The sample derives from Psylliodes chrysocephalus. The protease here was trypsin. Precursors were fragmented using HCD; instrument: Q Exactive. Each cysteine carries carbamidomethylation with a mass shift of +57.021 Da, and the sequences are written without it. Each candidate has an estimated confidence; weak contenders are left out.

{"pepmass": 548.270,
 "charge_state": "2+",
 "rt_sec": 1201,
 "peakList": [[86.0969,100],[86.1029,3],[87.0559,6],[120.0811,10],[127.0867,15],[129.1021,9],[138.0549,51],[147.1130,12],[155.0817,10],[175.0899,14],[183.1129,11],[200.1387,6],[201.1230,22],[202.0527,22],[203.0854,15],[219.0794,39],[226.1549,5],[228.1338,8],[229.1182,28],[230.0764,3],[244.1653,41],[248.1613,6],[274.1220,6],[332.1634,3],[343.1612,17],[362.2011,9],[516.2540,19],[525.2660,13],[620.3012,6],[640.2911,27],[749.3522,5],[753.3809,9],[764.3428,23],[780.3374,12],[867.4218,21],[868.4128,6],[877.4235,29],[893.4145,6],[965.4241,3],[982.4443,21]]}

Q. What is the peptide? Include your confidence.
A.
- IDNIDYNTK (0.99)

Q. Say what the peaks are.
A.
L/I immonium 86.0969
N immonium 87.0559
y1-H2O+ 129.1021
y1+ 147.1130
int NI-CO 200.1387
a2+ 201.1230
int NI 228.1338
b2+ 229.1182
int DN 230.0764
y2+ 248.1613
b3+ 343.1612
y3+ 362.2011
y4+ 525.2660
y5+ 640.2911
y6+ 753.3809
y7+ 867.4218
y8-NH3+ 965.4241
y8+ 982.4443

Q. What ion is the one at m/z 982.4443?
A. Identity of m/z 982.4443: y8+ - the last 8 residues (DNIDYNTK), charge 1+.

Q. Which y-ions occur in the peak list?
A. y1, y2, y3, y4, y5, y6, y7 and y8.

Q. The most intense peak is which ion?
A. That peak, m/z 86.0969, is L/I immonium: the immonium ion of leucine or isoleucine.